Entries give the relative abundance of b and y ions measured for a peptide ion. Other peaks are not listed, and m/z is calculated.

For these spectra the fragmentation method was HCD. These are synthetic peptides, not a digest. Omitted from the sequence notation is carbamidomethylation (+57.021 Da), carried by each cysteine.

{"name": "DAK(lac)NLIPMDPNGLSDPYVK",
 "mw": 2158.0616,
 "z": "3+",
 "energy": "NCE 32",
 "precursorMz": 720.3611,
 "mz_values": [147.1128,187.0713,194.0974,246.1812,251.1188,307.6609,387.1874,409.2445,411.2238,501.2303,506.2973,545.2824,602.7958,614.3144,621.3243,708.3563,716.8425,727.3985,773.3845,821.4404,878.4618,992.5048,1022.5246,1089.5575,1167.5714,1204.5845,1335.6249,1338.6359,1432.6777,1545.7617],
 "intensity_values": [585,34,5,254,14,6,425,14,22,283,869,260,23,999,122,460,255,146,15,118,203,165,10,413,3,149,31,19,56,4],
 "ann": ["y1","b2","b3 2+","y2","b4 2+","b5 2+","b3","y3","y7 2+","b4","y4","y10 2+","y11 2+","b5","y5","y6","y13 2+","b6","y14 2+","y7","y8","y9","y18 2+","y10","b10","y11","y12","b12","y13","y14"]}

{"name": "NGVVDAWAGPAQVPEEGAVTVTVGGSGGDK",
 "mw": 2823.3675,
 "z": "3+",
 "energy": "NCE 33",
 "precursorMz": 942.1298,
 "mz_values": [147.1128,262.1397,319.1612,376.1827,463.2147,520.2361,577.2576,676.3260,777.3737,780.3810,829.9152,876.4421,977.4898,1006.5002,1076.5582,1147.5953,1166.5588,1204.6168,1333.6594,1462.7020,1559.7548,1658.8231],
 "intensity_values": [108,38,73,161,118,293,911,398,924,178,36,447,999,26,375,116,225,290,172,91,638,34],
 "ann": ["y1","y2","y3","y4","y5","y6","y7","y8","y9","y17 2+","y18 2+","y10","y11","y22 2+","y12","y13","b12","y14","y15","y16","y17","y18"]}

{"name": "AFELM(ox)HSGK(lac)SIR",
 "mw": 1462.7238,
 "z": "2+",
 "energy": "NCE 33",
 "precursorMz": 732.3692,
 "mz_values": [175.1190,219.1128,288.2030,348.1554,375.2350,428.7354,461.2395,502.2531,558.7952,575.3511,608.2748,623.3165,632.3726,696.8506,719.4046,745.3338,856.4636,1003.4990,1089.5034,1116.5830,1245.6256,1289.6195],
 "intensity_values": [187,568,67,512,84,212,135,118,149,44,24,126,412,56,761,37,999,281,28,100,63,21],
 "ann": ["y1","b2","y2","b3","y3","y7 2+","b4","y8 2+","y9 2+","y4","b5","y10 2+","y5","y11 2+","y6","b6","y7","y8","b9","y9","y10","b11"]}

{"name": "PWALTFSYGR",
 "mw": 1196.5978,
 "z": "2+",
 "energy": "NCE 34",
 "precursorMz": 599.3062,
 "mz_values": [175.1190,232.1404,284.1393,355.1765,395.2037,468.2605,482.2358,629.3042,730.3519,843.4359,914.4730,1100.5524],
 "intensity_values": [111,19,381,284,31,19,77,154,371,374,999,404],
 "ann": ["y1","y2","b2","b3","y3","b4","y4","y5","y6","y7","y8","y9"]}